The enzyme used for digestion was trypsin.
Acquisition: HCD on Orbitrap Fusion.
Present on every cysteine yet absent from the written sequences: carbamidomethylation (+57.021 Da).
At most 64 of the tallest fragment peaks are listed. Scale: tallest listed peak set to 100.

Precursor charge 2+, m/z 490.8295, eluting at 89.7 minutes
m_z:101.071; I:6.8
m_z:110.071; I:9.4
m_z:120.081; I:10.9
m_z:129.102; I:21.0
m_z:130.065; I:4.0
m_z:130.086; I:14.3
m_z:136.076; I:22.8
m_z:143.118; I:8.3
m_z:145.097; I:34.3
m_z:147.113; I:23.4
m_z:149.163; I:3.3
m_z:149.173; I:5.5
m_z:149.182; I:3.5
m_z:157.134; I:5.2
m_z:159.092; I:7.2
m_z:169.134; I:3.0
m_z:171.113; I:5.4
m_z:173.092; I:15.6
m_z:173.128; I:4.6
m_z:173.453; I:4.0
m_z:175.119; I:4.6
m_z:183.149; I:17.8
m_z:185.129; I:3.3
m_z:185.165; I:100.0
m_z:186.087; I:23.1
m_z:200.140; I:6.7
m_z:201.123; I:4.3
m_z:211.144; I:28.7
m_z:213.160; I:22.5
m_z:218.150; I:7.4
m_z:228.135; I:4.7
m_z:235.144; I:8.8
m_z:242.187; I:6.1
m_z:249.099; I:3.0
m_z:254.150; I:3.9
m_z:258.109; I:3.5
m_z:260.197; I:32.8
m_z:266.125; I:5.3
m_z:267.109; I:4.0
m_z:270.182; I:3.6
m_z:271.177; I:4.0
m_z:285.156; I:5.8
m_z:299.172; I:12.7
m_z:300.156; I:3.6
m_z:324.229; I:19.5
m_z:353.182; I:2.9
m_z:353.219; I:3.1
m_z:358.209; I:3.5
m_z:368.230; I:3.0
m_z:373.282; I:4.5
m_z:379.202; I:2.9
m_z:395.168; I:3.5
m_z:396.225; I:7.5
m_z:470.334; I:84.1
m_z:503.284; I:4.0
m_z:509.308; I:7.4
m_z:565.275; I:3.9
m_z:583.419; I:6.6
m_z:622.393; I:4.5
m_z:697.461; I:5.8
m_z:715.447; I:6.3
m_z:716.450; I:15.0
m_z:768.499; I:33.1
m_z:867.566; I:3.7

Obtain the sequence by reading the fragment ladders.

Precursor m/z 490.8295 at 2+ works out to 979.644 Da neutral mass.

y series from the C-terminal end, starting value H2O + H+ (19.018):
y1 147.113: +128.095 = K
y2 260.197: +113.084 = L/I
y3 373.282: +113.085 = L/I
y4 470.334: +97.052 = P
y5 583.419: +113.085 = L/I
y6 697.461: +114.042 = N
y7 768.499: +71.038 = A
y8 867.566: +99.067 = V
The gap from the last y ion to the whole peptide (MH+) is 113.09, which corresponds to L/I

LVANIPILK, calculated mass 979.643 Da, is the peptide that was matched. Note that the steps do not separate L from I.

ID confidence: 0.99
Labelled peaks:
185.17	a(2)
470.33	y(4)
768.50	y(7)
260.20	y(2)
211.14	internal IP
147.11	y(1)
186.09	internal AN
213.16	b(2)
129.10	y(1)-H2O
324.23	internal IPI
183.15	internal IP-CO
130.09	y(1)-NH3
299.17	internal ANI
143.12	internal VA-CO
396.23	internal ANIP
200.14	internal NI-CO
583.42	y(5)
242.19	y(2)-H2O
697.46	y(6)
285.16	internal VAN
171.11	internal VA
228.14	internal NI
373.28	y(3)
867.57	y(8)